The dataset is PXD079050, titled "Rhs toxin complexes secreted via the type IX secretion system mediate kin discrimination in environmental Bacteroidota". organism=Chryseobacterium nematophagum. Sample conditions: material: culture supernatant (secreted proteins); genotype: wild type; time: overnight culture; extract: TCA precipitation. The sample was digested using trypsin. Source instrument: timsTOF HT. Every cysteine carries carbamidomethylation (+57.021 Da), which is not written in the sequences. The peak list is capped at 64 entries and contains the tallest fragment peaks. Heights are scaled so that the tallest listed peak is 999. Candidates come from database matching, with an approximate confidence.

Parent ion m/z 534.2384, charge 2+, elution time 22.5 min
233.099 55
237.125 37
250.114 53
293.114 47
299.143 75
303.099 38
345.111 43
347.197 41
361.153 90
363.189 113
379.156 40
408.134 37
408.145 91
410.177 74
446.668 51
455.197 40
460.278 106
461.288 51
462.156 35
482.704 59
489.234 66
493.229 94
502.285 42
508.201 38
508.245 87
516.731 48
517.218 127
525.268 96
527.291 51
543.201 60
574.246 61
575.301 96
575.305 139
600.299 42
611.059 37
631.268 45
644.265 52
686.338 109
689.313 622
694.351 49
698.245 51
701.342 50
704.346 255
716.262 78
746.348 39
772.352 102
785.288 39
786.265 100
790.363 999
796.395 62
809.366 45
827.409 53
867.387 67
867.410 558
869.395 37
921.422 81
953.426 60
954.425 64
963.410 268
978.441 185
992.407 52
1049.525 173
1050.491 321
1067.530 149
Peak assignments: 363.189 y3; 689.313 y5; 790.363 y6; 953.426 y7; 379.156 b3; 508.245 y4-18; 772.352 y6-18; 361.153 b3-18; 954.425 y7 M+1
Assignment: NYTYYDTK - 0.90
Chemical formula: C49H66N10O17 | Monoisotopic mass: 1066.4607 Da | Precursor error: +1.4 ppm | Explained intensity: 31% | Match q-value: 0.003 | Observed mass: 1066.462 Da